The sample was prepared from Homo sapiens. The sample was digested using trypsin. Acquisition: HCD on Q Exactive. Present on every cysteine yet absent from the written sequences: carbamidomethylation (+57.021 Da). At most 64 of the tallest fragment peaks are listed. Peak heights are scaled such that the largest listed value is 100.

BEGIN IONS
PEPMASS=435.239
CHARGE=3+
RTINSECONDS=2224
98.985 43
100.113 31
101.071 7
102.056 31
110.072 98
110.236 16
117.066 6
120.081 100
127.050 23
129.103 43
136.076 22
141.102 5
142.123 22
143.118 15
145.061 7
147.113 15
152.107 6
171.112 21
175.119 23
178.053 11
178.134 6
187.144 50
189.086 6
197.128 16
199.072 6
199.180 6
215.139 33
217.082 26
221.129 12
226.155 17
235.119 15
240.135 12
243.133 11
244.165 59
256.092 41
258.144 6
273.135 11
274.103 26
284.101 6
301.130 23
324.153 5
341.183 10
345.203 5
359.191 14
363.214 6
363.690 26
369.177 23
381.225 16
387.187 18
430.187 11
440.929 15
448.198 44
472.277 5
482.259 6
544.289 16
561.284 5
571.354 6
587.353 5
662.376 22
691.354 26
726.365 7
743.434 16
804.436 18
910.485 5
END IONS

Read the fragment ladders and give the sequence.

Converting the precursor at m/z 435.239 (3+) to neutral mass gives 1302.695 Da.

From the C-terminus, the y series, with water plus one proton (19.018) as its origin:
y1 147.113: +128.095 = K
y2 244.165: +97.052 = P
y3 381.225: +137.060 = H
y4 544.289: +163.064 = Y
y5 691.354: +147.065 = F
y6 804.436: +113.082 = L/I
Interval from the last y ion to the full peptide (MH+): 499.27 = a stretch that the mass alone does not identify

b ladder as read from the N-terminus, with a proton (1.007) as the base:
b2 171.112: +170.105 = maybe A + V, or G + L/I; order not shown
b3 258.144: +87.032 = S
b4 387.187: +129.043 = E

Joining the ladders at b 387.187 and y 804.436: 113.09 = L/I

The steps fix <170.105>SELLFYHPK, where a mass stands for residues that they leave open. Any L could be I.

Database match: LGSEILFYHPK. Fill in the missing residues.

The gap of 170.105 is LG, calculated 170.106.
The peptide's calculated mass is 1302.697 Da.

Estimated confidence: almost certain
Ion assignments:
imm F: 120.081
imm H: 110.072
y2: 244.165
int. FYH: 448.198
y1-H2O: 129.103
int. GSE-H2O: 256.092
imm E: 102.056
y5: 691.354
int. GSE: 274.103
b4-H2O: 369.177
imm Y: 136.076
b2: 171.112
y6: 804.436
b4: 387.187
y2-H2O: 226.155
y4: 544.289
y3: 381.225
y1: 147.113
a2: 143.118
a4: 359.191
b3-H2O: 240.135
b3: 258.144
y3-H2O: 363.214
b5-H2O: 482.259
int. LFYH: 561.284